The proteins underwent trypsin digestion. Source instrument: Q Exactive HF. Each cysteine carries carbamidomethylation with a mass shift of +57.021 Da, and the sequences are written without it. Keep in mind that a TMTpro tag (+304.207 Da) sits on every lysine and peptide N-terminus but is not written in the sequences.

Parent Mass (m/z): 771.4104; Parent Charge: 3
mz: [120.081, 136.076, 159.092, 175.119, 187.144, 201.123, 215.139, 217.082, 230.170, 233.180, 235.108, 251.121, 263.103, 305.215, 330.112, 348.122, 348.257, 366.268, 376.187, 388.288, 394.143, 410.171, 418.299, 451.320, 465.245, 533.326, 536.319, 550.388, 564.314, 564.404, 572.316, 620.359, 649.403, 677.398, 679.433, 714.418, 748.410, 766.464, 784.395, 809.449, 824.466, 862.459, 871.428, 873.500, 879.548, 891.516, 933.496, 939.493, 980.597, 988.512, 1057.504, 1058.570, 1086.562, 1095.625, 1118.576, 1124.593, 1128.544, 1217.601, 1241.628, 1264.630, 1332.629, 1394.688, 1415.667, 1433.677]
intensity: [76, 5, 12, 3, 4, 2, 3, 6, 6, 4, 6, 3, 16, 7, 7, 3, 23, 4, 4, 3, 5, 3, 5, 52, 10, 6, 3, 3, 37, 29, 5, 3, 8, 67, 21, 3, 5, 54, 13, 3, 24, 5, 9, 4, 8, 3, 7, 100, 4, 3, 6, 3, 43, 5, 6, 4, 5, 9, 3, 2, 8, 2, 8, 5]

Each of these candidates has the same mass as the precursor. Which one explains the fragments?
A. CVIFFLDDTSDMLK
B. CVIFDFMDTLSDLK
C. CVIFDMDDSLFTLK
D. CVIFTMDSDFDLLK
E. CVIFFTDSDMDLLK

Select B (CVIFDFMDTLSDLK).

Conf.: very strong
Fragment matches: imm(F) 120.081, internal-TL-CO 187.144, internal-LS 201.123, internal-TL 215.139, internal-DT 217.082, internal-FD-CO 235.108, internal-FD 263.103, whole tag 305.215, internal-MDT-H2O 330.112, internal-MDT 348.122, internal-IFD 376.187, internal-DFM 394.143, internal-FDF 410.171, y1 451.320, b1 465.245, a2 536.319, b2 564.314, y2 564.404, a3 649.403, b3 677.398, y3 679.433, y4 766.464, b4 824.466, y5 879.548, b5 939.493, y6 980.597, a6 1058.570, b6 1086.562, y7 1095.625, b7 1217.601, b8 1332.629, b9-H2O 1415.667, b9 1433.677